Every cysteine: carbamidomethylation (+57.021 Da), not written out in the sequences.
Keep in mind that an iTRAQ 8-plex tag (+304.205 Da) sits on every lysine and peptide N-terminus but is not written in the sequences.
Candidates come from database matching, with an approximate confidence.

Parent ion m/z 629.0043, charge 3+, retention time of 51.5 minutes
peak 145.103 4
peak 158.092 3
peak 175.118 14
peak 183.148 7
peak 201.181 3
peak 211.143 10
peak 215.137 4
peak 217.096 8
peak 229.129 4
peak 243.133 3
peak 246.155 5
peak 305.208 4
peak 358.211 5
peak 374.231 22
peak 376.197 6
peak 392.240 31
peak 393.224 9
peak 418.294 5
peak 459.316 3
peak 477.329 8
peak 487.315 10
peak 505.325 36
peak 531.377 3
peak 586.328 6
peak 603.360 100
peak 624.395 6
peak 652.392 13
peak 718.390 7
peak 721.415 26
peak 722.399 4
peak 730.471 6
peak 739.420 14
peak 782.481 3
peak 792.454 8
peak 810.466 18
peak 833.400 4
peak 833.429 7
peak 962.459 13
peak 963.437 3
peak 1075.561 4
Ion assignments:
* 603.360 = y5
* 505.325 = b2
* 392.240 = b1
* 721.415 = b4-18
* 810.466 = b5
* 739.420 = b4
* 175.118 = y1
* 962.459 = y8
* 652.392 = b3
* 487.315 = b2-18
* 211.143 = int(PL)
* 393.224 = y3
* 792.454 = b5-18
* 477.329 = a2
* 718.390 = y6
* 183.148 = int(PL-28)
* 833.429 = y7
* 376.197 = y3-17
* 624.395 = a3
* 586.328 = y5-17
* 358.211 = int(PLF)
* 246.155 = y2
* 229.129 = y2-17
* 1075.561 = y9
* 215.137 = int(LE-28)
* 158.092 = y1-17
* 243.133 = int(LE)
Plausible peptides:
  SIFSALEDDPLFAR, 99%
Mods: only the fixed ones
Elemental formula: C79[13C]7H133N20[15N]O26
Calculated monoisotopic mass: 1883.9936 Da
Mass error: -1.3 ppm
Share of listed intensity explained: 84%
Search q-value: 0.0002
From protein: Acyl-coenzyme A oxidase (ACOX3, A0ABI7Z2U2)
Residues: 50-63
Residues whose order the peaks leave open: P10-L11

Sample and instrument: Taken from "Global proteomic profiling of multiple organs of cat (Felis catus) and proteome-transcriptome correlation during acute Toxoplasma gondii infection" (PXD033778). Sample source (organism): Felis catus. Recorded for this sample: time: 7 days post-infection. The proteins had been digested by trypsin. These spectra were measured on TripleTOF 5600.